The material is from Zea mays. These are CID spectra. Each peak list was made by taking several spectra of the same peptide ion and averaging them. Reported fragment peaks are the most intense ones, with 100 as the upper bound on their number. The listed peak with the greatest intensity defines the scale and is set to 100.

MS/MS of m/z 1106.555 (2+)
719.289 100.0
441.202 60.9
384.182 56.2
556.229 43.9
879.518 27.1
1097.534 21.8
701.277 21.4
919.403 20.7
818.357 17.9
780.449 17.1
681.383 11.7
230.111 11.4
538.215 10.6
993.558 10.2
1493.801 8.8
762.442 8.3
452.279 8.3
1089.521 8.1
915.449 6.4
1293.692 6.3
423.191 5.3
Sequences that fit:
1. APIGIGATVVNNWTVYDGPGPN [0.99]
Modifications: none; Formula: C100H150N26O31; Share of listed intensity explained: 95%; Order taken from the database: A1-I5, G6-T8, N12-W13, P19-G20, P21-N22
Labelled peaks: 230.11 is y(2)+ | 384.18 is y(4)+ | 441.20 is y(5)+ | 452.28 is b(5)+ | 538.22 is y(6)-H2O+ | 556.23 is y(6)+ | 681.38 is b(8)+ | 701.28 is y(7)-H2O+ | 719.29 is y(7)+ | 762.44 is b(9)-H2O+ | 780.45 is b(9)+ | 818.36 is y(8)+ | 879.52 is b(10)+ | 919.40 is y(9)+ | 993.56 is b(11)+ | 1097.53 is precursor-H2O++ | 1493.80 is b(15)+